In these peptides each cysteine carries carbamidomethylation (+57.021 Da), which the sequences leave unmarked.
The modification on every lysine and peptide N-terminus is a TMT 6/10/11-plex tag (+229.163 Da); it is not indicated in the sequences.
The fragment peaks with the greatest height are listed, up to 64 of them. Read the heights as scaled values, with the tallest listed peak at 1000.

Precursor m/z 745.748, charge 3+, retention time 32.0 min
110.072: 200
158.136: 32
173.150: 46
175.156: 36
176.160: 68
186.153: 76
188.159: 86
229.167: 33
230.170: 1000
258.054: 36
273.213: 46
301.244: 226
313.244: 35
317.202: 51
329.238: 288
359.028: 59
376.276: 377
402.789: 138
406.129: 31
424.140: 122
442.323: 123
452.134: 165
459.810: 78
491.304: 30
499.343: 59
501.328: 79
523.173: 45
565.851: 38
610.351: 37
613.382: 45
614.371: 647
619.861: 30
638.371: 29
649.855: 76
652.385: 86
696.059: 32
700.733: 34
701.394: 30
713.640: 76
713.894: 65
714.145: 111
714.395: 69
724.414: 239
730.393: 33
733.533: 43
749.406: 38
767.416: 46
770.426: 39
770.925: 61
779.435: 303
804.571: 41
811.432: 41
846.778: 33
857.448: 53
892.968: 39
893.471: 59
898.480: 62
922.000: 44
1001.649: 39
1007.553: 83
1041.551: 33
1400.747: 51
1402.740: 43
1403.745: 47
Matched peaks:
230.170: tag ion
301.244: a1
329.238: b1
376.276: y1
402.789: y3(2+)
406.129: EEM(+15.99) internal
442.323: b2
459.810: y4(2+)
499.343: b3
614.371: b4
724.414: precursor-CH4SO(3+)
733.533: y2
779.435: y10-CH4SO(2+)
804.571: y3
811.432: y10(2+)
1001.649: y5-CH4SO
Best match: VLGN(+0.98)PSNEEM(+15.99)NAKK
How sure: highly likely
Molecular formula: C87[13C]12H166N21[15N]3O31S
Theoretical neutral mass: 2234.2185 Da
Share of listed intensity explained: 57%
Bonds covered: 8 of 13
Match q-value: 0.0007
Organism: Mus musculus
Neutral mass: 2234.222 Da

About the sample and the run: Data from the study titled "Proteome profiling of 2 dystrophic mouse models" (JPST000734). Sample organism: Mus musculus. The sample: strain: C57BL/6 background; material: tibialis anterior muscle; health: mixed: healthy and Duchenne muscular dystrophy models; multiplexed genotypes: wild type, mdx, mdx52 (3 mice each); fraction: IEF fraction 63. The proteins underwent trypsin digestion. Which instrument and fragmentation? Q Exactive and HCD.